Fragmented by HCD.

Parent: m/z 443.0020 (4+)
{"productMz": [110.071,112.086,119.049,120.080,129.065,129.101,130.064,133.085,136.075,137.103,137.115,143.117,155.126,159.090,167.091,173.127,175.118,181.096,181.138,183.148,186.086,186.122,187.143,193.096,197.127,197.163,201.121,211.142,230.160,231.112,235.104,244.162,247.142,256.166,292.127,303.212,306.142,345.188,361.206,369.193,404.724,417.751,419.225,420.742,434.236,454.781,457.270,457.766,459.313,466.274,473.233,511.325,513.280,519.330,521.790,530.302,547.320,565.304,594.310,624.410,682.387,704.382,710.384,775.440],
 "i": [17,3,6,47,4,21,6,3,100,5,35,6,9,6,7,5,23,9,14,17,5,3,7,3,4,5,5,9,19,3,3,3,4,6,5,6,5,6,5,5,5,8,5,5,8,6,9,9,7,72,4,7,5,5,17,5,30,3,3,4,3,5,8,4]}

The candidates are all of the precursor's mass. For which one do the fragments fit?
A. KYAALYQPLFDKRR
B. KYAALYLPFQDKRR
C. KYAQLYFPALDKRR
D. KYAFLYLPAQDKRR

Answer: A
Ion matches (b and y): 10 for A, 7 for B, 3 for C and 3 for D.

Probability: 0.99
Ions assigned: 175.118 (y1), 459.313 (y3), 230.160 (y3 2+), 361.206 (y5 2+), 417.751 (y6 2+), 466.274 (y7 2+), 530.302 (y8 2+), 434.236 (b4), 547.320 (b5), 710.384 (b6), 704.382 (y5-NH3), 457.270 (y7-H2O 2+), 457.766 (y7-NH3 2+), 521.790 (y8-NH3 2+), 345.188 (b3-H2O), 682.387 (a6), 183.148 (PL-CO internal), 211.142 (PL internal), 235.104 (YA internal), 256.166 (AAL internal), 292.127 (YQ internal), 306.142 (YAA internal), 419.225 (YAAL internal), 473.233 (PLFD internal), 112.086 (immonium R-NH3), 120.080 (immonium F), 136.075 (immonium Y)